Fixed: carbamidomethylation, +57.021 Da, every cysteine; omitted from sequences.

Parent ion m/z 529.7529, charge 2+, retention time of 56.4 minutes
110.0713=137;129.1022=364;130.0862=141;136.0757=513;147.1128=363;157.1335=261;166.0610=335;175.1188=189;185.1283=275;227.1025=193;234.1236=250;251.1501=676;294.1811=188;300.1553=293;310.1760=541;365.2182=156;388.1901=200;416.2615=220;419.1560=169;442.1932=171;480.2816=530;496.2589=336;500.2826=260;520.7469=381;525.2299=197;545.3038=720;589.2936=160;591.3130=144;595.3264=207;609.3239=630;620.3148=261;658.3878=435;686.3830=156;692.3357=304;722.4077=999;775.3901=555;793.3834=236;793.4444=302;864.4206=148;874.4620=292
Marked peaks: y1 +K 147.1128, y2 +F 294.1811, y3 +A 365.2182, y4 +M 496.2589, y5 +V 595.3264, y1-H2O 129.1022, y1-NH3 130.0862, p-H2O 2+ 520.7469, Imm-Y 136.0757
Best candidate: QGDYVMAFK, probability 99%
Formula: C48H71N11O14S
Explained intensity: 21%
Backbone bonds with an ion: 5 of 8
Observed mass: 1057.491 Da
Probably co-isolated: IHPETNTALEGLYK (3+), giving b2 251.1501, y2 310.1760, y4 480.2816, y5 609.3239, b6 692.3357, y6 722.4077, b7 793.3834, y7 793.4444, b8 864.4206

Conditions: Recorded for this sample: organism: Homo sapiens; method: Orbitrap Fusion Lumos, trypsin digest, EThcD. enzyme=trypsin. Fragmented using HCD.